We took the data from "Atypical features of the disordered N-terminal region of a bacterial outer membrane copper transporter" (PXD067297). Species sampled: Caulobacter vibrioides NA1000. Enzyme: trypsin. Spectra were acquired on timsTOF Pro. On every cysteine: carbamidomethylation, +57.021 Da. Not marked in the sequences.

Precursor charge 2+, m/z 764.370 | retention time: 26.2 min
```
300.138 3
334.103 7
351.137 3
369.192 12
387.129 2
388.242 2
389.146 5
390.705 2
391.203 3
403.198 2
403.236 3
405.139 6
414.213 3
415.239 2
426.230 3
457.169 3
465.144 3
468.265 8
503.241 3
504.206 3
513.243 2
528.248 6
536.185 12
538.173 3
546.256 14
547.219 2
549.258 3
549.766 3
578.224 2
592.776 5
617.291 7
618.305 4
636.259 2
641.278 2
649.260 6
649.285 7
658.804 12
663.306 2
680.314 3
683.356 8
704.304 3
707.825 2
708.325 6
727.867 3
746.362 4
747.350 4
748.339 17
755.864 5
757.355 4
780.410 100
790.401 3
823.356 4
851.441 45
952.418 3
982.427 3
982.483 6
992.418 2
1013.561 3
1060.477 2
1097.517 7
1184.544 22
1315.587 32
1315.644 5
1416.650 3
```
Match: LVMSDMAPNTVGHR [near certain, 99%]
Elemental formula: C63H106N20O20S2 | Bonds covered: 9 of 13 | Species: Caulobacter vibrioides | Peptide ends: one end was not made by the enzyme | Residues the ladder does not order: N9-T10, V11-R14
Peak labels:
mz,ion
300.14,int. MAP
334.10,int. MSD
390.71,y7^2
405.14,int. SDMA
426.23,y8^2
465.14,int. MSDM
468.27,y4
528.25,b5-18
546.26,b5
549.26,y10^2
592.78,y11^2
649.29,y12-18^2
683.36,y6
707.83,y13^2
748.34,b7
755.86,prec-17^2
780.41,y7
851.44,y8
982.48,y9
1060.48,b10
1097.52,y10
1184.54,y11
1315.59,y12